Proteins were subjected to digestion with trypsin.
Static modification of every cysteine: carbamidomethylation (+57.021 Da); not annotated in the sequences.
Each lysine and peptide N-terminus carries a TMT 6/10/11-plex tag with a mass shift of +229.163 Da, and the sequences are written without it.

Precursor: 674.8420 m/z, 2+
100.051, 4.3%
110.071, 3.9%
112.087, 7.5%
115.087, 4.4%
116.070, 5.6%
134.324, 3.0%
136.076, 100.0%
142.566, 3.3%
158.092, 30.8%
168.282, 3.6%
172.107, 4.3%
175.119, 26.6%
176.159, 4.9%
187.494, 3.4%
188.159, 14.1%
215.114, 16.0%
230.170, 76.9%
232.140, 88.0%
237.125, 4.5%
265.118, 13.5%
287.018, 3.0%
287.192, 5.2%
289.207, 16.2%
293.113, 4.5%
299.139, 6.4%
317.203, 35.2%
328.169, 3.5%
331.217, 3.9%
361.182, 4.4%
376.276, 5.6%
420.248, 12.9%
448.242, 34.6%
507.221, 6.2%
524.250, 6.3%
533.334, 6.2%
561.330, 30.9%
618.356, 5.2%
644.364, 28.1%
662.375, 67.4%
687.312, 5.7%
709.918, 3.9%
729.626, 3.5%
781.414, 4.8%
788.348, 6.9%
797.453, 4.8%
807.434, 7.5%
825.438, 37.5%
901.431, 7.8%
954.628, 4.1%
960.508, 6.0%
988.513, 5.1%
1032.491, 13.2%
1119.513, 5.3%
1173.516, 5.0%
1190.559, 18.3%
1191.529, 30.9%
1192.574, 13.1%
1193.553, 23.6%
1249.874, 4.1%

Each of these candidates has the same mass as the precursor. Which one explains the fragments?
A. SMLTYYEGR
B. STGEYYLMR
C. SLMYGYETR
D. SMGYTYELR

Answer: A

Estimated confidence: 0.99
Interpreted peaks:
112.087  R-NH3 immonium
136.076  Y immonium
158.092  y_1-NH3+
175.119  y_1+
215.114  y_2-NH3+
230.170  intact tag
232.140  y_2+
237.125  TY-CO internal
265.118  TY internal
289.207  a_1+
293.113  YE internal
317.203  b_1+
361.182  y_3+
420.248  a_2+
448.242  b_2+
507.221  y_4-NH3+
524.250  y_4+
533.334  a_3+
561.330  b_3+
644.364  b_4-H2O+
662.375  b_4+
687.312  y_5+
788.348  y_6+
807.434  b_5-H2O+
825.438  b_5+
901.431  y_7+
960.508  a_6+
988.513  b_6+
1032.491  y_8+